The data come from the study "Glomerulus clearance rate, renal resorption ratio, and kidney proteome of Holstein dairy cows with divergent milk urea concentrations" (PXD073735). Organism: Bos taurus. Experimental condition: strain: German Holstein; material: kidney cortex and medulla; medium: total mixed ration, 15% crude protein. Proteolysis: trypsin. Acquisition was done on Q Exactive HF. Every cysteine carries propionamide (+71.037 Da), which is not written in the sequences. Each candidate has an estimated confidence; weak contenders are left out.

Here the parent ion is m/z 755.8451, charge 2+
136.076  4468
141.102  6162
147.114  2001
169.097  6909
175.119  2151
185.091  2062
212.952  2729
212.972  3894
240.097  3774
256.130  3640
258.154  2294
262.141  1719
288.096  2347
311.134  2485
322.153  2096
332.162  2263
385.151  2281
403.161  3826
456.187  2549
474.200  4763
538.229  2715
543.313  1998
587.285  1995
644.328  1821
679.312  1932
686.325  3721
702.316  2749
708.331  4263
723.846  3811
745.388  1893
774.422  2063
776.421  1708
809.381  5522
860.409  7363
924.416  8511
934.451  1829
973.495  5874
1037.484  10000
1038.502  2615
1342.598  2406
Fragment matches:
mz,ion
141.102,a2+
169.097,b2+
175.119,y1+
185.091,int PS
256.130,b3+
322.153,y2+
332.162,int W(+31.99)I
385.151,int PSW(+31.99)-H2O
403.161,int PSW(+31.99)
456.187,b4-H2O+
474.200,b4+
538.229,y4+
587.285,b5+
702.316,b6+
708.331,y6+
723.846,prec-CH4SO++
745.388,y7-CH4SO+
809.381,y7+
860.409,y8-CH4SO+
924.416,y8+
973.495,y9-CH4SO+
1037.484,y9+
1342.598,y11+
Peptide call: APSW(+31.99)IDTGLSEM(+15.99)R
Confidence in the match: 90%
Other contenders: nothing close
Modifications: dioxidation on W4 and oxidation on M12
Elemental formula: C63H99N17O24S
Mass error: -0.9 ppm
Matched intensity: 69%
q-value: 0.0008
Protein: Alpha-crystallin B chain (CRYAB, P02510)
Organism: Bos taurus
Observed mass: 1509.676 Da